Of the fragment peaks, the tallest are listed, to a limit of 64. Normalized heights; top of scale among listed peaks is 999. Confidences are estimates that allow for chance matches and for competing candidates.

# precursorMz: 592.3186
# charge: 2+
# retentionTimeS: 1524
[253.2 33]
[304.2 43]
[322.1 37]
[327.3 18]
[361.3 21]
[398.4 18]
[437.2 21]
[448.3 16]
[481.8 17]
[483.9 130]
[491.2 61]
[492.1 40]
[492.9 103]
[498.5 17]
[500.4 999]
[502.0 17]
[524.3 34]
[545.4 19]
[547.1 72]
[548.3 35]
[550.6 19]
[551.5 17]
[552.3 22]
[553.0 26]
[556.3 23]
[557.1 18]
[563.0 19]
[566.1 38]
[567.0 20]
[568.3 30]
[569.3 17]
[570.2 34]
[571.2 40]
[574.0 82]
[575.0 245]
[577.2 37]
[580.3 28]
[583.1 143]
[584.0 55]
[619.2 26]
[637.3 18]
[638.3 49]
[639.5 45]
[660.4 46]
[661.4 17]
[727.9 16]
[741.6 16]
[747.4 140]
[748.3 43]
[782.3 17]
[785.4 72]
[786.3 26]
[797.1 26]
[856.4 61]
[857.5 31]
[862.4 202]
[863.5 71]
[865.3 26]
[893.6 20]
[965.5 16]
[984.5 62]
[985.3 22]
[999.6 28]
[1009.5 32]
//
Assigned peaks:
m/z 547.1: y4
m/z 660.4: y5
m/z 747.4: y6
m/z 862.4: y7
m/z 999.6: y8
m/z 500.4: y8 2+
m/z 322.1: b3
m/z 437.2: b4
m/z 524.3: b5
m/z 1009.5: b9
m/z 304.2: b3-H2O
m/z 583.1: p-H2O 2+
m/z 661.4: y5 M+1
m/z 748.3: y6 M+1
m/z 863.5: y7 M+1
What it could be:
1. ALHDSLC[Carbamidomethyl]VIR, 99%
Mods: carbamidomethylation on C7 | Precursor mass error: +4.0 ppm

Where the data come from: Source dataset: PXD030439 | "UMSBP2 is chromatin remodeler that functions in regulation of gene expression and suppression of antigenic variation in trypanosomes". The sample was taken from Trypanosoma brucei. The study examines whether the Trypanosoma brucei zinc-finger protein UMSBP2 acts as a chromatin remodeler. Proteins binding UMSBP2 were captured from cell lysate on an affinity column carrying UMSBP2, eluted with high salt, separated by SDS-PAGE, and gel bands were identified by LC-MS/MS. Conditions of this sample: material: cell lysate; treatment: affinity pull-down with TbUMSBP2 bait; extract: high-salt eluate, SDS-PAGE gel band, tryptic digest. Digest: trypsin. The fragmentation method was CID, and the measurements were made on LTQ Orbitrap. Expect fragment mass errors of up to 0.5 m/z.